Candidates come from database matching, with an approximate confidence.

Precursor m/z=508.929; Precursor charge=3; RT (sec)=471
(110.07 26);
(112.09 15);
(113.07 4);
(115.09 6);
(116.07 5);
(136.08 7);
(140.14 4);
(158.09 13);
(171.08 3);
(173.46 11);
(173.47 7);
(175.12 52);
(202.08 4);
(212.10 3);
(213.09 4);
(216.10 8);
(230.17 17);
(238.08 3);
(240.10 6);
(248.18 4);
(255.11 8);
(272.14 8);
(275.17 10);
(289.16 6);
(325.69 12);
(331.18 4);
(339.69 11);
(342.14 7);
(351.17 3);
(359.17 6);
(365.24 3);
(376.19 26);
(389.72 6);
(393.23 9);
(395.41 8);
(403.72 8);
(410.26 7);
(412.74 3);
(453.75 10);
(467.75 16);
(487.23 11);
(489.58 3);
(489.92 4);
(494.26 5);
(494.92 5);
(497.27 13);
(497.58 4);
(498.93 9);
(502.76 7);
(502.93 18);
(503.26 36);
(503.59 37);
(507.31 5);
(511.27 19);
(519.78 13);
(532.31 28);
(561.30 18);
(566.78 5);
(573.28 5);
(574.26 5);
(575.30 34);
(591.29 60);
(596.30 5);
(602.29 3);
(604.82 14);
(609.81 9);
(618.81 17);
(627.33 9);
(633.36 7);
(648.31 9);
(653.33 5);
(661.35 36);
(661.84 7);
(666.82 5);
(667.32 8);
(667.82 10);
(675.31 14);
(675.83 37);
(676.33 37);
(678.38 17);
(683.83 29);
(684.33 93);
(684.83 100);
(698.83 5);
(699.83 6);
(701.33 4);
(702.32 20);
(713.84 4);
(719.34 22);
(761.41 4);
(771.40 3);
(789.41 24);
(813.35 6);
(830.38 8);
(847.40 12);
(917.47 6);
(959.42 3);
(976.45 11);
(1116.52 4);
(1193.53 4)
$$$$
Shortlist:
1. (tmt)-YREQQSQSNR: 99%
PTMs: a TMT 6/10/11-plex tag on the N-terminus | Molecular formula: C59[13C]4H102N21[15N]O22 | Calculated monoisotopic mass: 1523.7644 Da | Intensity explained: 58% | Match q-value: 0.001 | Protein match: Putative transcriptional activator hap3 protein (CTHT_0053940, G0SBK8)
Fragment ions: 591.29 (y5) | 175.12 (y1) | 676.33 (b9^2+i) | 675.83 (b9^2) | 503.59 (p-17^3+i) | 503.26 (p-17^3) | 661.35 (b3-17) | 575.30 (b7^2) | 532.31 (b2-17) | 376.19 (y3) | 789.41 (b4-17) | 719.34 (y6) | 702.32 (y6-17) | 511.27 (b6^2) | 502.93 (p-18^3) | 618.81 (b8^2) | 230.17 (cleaved tag) | 678.38 (b3) | 467.75 (b5^2) | 112.09 (immonium R-17) | 158.09 (y1-17) | 847.40 (y7) | 339.69 (b3^2) | 487.23 (y4-17) | 976.45 (y8) | 667.82 (b9-17^2+i) | 275.17 (b2^2) | 393.23 (b1) | 609.81 (b8-18^2) | 667.32 (b9-17^2) | 216.10 (internal QS) | 272.14 (y2-17) | 830.38 (y7-17) | 403.72 (b4^2) | 502.76 (b6-17^2) | 136.08 (immonium Y) | 359.17 (y3-17) | 289.16 (y2) | 917.47 (b5-17) | 574.26 (y5-17) | 566.78 (y9^2) | 573.28 (y5-18) | 331.18 (b3-17^2) | 202.08 (internal SN) | 701.33 (y6-18) | 351.17 (y6-18^2) | 365.24 (a1) | 959.42 (y8-17)

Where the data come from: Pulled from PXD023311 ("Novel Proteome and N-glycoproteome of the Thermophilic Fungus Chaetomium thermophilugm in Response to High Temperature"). Material from Thermochaetoides thermophila was analysed. Sample conditions: strain: CGMCC 3.17990; material: mycelium; medium: CCM medium; time: 3 days growth; temperature: 30, 50 and 55 °C mixed in one TMT set; fraction: 4. Digestion: trypsin. The peptide ions were fragmented by HCD; the mass spectrometer was Q Exactive Plus.